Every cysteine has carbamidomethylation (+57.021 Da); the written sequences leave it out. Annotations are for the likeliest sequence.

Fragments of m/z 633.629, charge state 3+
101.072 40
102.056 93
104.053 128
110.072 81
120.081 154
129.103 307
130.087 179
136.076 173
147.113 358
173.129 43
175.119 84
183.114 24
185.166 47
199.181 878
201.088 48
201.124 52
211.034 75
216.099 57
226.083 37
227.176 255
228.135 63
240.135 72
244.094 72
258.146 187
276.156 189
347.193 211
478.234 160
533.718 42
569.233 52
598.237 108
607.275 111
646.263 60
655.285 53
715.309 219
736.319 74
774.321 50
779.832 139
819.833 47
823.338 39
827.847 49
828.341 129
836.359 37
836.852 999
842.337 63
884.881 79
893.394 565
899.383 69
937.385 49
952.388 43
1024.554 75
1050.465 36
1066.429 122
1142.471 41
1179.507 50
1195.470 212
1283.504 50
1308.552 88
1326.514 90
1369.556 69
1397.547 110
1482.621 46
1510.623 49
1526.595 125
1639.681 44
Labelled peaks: [(101.072, "immonium Q"), (102.056, "immonium E"), (104.053, "immonium M"), (129.103, "y1-H2O"), (130.087, "y1-NH3"), (136.076, "immonium Y"), (147.113, "y1"), (199.181, "a2"), (201.088, "int(AE)"), (216.099, "int(NE-CO)"), (226.083, "int(NE-H2O)"), (227.176, "b2"), (228.135, "int(LN)"), (244.094, "int(NE)"), (258.146, "y2-H2O"), (276.156, "y2"), (347.193, "y3"), (478.234, "y4"), (607.275, "y5"), (715.309, "y11²⁺"), (736.319, "y6"), (779.832, "y12²⁺"), (827.847, "y13-H2O²⁺"), (828.341, "y13-NH3²⁺"), (836.852, "y13²⁺"), (884.881, "y14-NH3²⁺"), (893.394, "y14²⁺"), (899.383, "y7"), (1142.471, "y9")]
Assignment: ILNEMRDQYEQ[+0.9840]MAEK (0.99)
PTMs: deamidation on Q11
Formula: C79H127N21O29S2
Matched intensity: 71%
Protein's organism: Homo sapiens
Observed mass: 1897.865 Da
Stretches of unproven order: M5-R6, D7-Q8

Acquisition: Organism: Homo sapiens. Sample conditions: material: stimulated saliva; extract: LysC and trypsin digest; method: nano-LC C18 reversed phase, Q Exactive HF, top12 DDA HCD. The proteins were cleaved with trypsin. Fragmented by HCD.